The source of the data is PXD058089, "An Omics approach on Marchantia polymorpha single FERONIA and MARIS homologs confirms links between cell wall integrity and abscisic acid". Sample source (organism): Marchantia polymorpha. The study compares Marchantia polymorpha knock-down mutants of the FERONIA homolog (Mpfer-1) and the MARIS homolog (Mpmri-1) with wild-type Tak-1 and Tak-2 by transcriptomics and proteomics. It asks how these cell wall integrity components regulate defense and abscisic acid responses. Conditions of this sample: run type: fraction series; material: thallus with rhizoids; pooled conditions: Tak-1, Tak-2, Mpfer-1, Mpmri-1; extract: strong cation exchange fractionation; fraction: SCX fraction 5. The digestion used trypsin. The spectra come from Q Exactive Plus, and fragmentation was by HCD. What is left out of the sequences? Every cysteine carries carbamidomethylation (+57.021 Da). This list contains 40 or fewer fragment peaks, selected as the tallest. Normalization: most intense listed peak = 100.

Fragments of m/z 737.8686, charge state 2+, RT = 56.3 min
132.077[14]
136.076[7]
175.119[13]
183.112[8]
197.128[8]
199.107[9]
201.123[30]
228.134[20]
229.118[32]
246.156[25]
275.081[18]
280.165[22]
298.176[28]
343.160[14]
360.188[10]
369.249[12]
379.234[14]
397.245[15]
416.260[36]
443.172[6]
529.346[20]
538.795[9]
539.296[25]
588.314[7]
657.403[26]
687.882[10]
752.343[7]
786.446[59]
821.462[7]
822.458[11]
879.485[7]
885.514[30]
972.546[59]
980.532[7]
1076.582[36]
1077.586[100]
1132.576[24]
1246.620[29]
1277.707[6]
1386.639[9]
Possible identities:
#1 VENCSVEQLGIAR: high, 99%
Modifications: only the fixed ones | Elemental formula: C60H103N19O22S | Calculated monoisotopic mass: 1473.7246 Da | Precursor mass error: -1.3 ppm | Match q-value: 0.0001 | Taxon: Marchantia polymorpha | Order not shown by the fragments: V1-E2, G10-I11
Interpreted peaks:
132.077[14] = none
136.076[7] = none
175.119[13] = y1
183.112[8] = none
197.128[8] = none
199.107[9] = none
201.123[30] = a2
228.134[20] = none
229.118[32] = b2
246.156[25] = y2
275.081[18] = internal NC
280.165[22] = none
298.176[28] = none
343.160[14] = b3
360.188[10] = none
369.249[12] = none
379.234[14] = none
397.245[15] = none
416.260[36] = y4
443.172[6] = none
529.346[20] = y5
538.795[9] = none
539.296[25] = none
588.314[7] = none
657.403[26] = y6
687.882[10] = none
752.343[7] = none
786.446[59] = y7
821.462[7] = none
822.458[11] = none
879.485[7] = none
885.514[30] = y8
972.546[59] = y9
980.532[7] = none
1076.582[36] = none
1077.586[100] = none
1132.576[24] = y10
1246.620[29] = y11
1277.707[6] = none
1386.639[9] = none
Likely interfering peptide: VPTVPTGPPPGQVAR [z=2] - b2 197.128; b3 298.176; b4 397.245; y8 821.462; y11 1076.582